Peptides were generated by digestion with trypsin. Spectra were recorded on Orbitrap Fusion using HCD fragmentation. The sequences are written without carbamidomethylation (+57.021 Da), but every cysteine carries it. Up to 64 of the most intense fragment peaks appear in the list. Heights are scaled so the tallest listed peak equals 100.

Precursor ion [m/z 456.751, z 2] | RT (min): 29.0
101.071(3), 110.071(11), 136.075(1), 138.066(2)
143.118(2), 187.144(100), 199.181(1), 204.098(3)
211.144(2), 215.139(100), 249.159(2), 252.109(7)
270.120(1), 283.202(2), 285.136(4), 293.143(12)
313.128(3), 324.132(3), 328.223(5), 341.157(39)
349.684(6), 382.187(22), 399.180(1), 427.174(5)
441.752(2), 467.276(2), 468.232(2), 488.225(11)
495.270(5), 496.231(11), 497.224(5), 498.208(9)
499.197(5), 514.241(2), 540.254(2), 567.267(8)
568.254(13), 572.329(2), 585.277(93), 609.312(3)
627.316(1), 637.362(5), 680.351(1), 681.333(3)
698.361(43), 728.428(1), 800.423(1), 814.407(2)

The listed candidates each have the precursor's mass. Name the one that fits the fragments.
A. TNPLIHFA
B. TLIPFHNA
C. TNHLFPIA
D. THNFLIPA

Best fit: B
Matches among the b and y ions: 0 for A, 9 for B, 0 for C and 0 for D.

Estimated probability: 99%
Marked peaks:
m/z 110.071: Imm-H
m/z 187.144: a2
m/z 204.098: y2
m/z 211.144: internal IP
m/z 215.139: b2
m/z 252.109: internal HN
m/z 285.136: internal FH
m/z 293.143: y5 2+
m/z 324.132: y3-NH3
m/z 328.223: b3
m/z 341.157: y3
m/z 349.684: y6 2+
m/z 382.187: internal PFH
m/z 399.180: internal FHN
m/z 488.225: y4
m/z 495.270: internal IPFH
m/z 496.231: internal PFHN
m/z 568.254: y5-NH3
m/z 585.277: y5
m/z 681.333: y6-NH3
m/z 698.361: y6